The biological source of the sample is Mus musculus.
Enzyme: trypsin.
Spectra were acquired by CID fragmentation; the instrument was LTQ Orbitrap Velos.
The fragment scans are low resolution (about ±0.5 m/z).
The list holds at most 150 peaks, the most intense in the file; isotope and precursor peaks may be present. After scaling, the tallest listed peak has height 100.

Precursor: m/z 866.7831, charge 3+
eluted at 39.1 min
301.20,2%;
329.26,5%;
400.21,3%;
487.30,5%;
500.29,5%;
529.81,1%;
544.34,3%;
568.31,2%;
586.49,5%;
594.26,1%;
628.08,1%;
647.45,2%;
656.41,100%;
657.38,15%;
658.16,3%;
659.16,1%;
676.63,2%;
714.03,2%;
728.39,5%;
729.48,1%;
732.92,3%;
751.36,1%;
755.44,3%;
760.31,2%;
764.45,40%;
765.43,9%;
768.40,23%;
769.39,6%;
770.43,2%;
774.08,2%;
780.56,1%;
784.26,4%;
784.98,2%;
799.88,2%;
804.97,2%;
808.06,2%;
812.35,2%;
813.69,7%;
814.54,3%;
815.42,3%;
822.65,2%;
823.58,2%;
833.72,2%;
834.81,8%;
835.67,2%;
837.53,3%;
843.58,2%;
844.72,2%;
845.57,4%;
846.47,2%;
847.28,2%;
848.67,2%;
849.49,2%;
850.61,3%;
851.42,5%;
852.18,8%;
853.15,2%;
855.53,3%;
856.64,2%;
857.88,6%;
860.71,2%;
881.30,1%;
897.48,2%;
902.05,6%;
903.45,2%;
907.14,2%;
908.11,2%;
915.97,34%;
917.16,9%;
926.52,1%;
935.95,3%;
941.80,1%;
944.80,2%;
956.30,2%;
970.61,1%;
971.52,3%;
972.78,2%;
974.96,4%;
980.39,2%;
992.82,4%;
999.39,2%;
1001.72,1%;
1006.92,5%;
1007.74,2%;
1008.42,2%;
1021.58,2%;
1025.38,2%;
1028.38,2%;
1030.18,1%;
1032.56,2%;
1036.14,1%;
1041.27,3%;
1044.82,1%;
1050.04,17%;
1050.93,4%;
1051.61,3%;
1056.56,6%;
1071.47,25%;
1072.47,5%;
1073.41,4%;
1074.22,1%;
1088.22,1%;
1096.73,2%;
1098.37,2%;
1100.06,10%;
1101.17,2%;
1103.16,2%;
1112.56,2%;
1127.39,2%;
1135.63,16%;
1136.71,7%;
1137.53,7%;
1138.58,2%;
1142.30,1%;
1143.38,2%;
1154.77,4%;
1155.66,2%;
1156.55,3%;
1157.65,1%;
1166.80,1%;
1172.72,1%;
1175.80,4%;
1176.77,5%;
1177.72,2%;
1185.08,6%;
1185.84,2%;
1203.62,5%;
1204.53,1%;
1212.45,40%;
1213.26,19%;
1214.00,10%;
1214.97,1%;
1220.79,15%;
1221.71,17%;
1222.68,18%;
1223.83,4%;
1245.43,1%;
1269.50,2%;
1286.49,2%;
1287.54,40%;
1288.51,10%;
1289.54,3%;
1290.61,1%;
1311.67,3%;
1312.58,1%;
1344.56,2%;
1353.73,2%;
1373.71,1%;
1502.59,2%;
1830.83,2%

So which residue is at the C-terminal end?
Arginine, i.e. R.

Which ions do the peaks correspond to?
500.29 [y4], 768.40 [y7 +PGN], 1311.67 [y10 +GK(tmt)E], 656.41 [y10++], 764.45 [y12++ +TD], 935.95 [y14++ +C(nem)D], 971.52 [y15++ +A], 1006.92 [y16++ +A], 1056.56 [y17++ +V], 1100.06 [y18++ +S], 1135.63 [y19++ +A], 329.26 [b1 +(tmt)-V], 400.21 [b2 +A], 487.30 [b3 +S], 586.49 [b4 +V], 728.39 [b6 +AA], 1071.47 [b8 +C(nem)D], 1287.54 [b10 +TD], 851.42 [b12++ +GK(tmt)], 915.97 [b13++ +E], 1050.04 [b16++ +PGN], 1212.45 [b19++ +PLD], 729.48 [b6 isotope], 769.39 [y7 isotope], 1072.47 [b8 isotope], 1288.51 [b10 isotope], 1312.58 [y10 isotope]

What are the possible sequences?
(tmt)-VASVAAC(nem)DTDGK(tmt)EPGNPLDR
Assignment confidence: confident, 99%

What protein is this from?
Transcription elongation factor, mitochondrial (Tefm, Q5SSK3), residues 47 to 66.

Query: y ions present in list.
y4, y7, y10, y12, y14, y15, y16, y17, y18 and y19.

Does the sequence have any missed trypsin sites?
Missed cleavages: 1; C-terminal to K12.